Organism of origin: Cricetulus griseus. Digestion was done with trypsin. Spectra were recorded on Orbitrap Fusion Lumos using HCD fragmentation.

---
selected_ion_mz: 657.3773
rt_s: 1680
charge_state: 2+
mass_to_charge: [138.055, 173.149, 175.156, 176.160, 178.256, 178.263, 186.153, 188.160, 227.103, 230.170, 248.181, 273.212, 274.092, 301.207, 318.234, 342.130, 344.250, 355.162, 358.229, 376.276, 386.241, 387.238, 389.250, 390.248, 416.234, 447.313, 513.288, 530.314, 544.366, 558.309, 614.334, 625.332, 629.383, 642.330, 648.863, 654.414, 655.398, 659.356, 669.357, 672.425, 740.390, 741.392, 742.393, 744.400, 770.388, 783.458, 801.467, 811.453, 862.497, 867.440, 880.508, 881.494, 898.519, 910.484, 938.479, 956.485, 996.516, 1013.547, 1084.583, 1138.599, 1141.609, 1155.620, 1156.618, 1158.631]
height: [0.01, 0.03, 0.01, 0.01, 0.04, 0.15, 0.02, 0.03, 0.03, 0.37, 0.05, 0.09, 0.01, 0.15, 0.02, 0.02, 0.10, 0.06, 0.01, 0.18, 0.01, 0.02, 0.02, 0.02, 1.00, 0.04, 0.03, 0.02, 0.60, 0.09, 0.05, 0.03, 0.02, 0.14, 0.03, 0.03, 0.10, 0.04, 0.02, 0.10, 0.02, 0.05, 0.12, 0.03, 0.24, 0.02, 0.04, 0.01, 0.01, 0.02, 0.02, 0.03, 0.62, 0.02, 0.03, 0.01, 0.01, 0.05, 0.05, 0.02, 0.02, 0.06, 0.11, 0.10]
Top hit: (+229.16)-ADPEQPAK(+229.16) (prob. 99%)
Monoisotopic mass: 1312.7393 Da; Mass error: +0.6 ppm; Matched intensity: 77%; Bond coverage: 7 of 7; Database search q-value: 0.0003
Fragment matches: 227.103 -> int(PE), 230.170 -> cleaved tag, 273.212 -> a1, 301.207 -> b1, 342.130 -> int(DPE), 355.162 -> int(PEQ), 376.276 -> y1, 416.234 -> b2, 447.313 -> y2, 513.288 -> b3, 544.366 -> y3, 614.334 -> a4, 642.330 -> b4, 648.863 -> prec-NH3++, 654.414 -> y4-H2O, 655.398 -> y4-NH3, 672.425 -> y4, 742.393 -> a5, 770.388 -> b5, 783.458 -> y5-H2O, 801.467 -> y5, 867.440 -> b6, 880.508 -> y6-H2O, 881.494 -> y6-NH3, 898.519 -> y6, 910.484 -> a7, 938.479 -> b7, 996.516 -> y7-NH3, 1013.547 -> y7